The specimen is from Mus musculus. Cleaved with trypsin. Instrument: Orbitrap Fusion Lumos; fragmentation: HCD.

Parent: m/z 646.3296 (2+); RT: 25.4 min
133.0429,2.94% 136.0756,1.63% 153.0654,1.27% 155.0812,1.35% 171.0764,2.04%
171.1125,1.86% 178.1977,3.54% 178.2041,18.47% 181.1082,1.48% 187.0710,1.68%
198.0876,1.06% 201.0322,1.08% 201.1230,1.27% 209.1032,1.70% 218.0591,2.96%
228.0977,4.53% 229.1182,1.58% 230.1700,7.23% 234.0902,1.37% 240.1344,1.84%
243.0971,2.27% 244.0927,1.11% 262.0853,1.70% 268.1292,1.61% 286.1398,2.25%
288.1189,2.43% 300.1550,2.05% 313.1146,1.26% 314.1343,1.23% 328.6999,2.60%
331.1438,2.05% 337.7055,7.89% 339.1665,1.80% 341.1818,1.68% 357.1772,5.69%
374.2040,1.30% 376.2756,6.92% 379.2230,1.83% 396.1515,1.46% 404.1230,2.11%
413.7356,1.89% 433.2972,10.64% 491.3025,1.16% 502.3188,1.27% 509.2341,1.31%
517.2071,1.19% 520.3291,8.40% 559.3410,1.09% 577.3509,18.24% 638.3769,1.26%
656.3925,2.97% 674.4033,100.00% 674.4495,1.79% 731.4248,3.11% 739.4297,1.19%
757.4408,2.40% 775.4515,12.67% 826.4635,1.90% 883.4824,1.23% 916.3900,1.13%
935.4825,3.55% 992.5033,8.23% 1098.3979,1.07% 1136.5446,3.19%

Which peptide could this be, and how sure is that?
ADIGC(cam)TPGSGK(tmt) 0.99

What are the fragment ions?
{"Imm-C(cam)": 133.04, "PG internal": 155.08, "IG internal": 171.11, "b2": 187.07, "DI-CO internal": 201.12, "GC(cam) internal": 218.06, "DI internal": 229.12, "intact tag": 230.17, "C(cam)T-CO internal": 234.09, "C(cam)T internal": 262.09, "DIG internal": 286.14, "b3": 300.16, "y5-H2O++": 328.70, "IGC(cam) internal": 331.14, "y5++": 337.71, "b4-H2O": 339.17, "b4": 357.18, "y1": 376.28, "y6-H2O++": 379.22, "y2": 433.30, "y3-H2O": 502.32, "b5": 517.21, "y3": 520.33, "y4-H2O": 559.34, "y4": 577.35, "y5-H2O": 656.39, "y5": 674.40, "y6-H2O": 757.44, "y6": 775.45, "b10": 916.39, "y7": 935.48, "y8": 992.50}

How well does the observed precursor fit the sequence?
Referenced to the computed m/z of 646.3293, the error is +0.4 ppm.

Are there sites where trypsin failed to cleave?
Zero missed sites.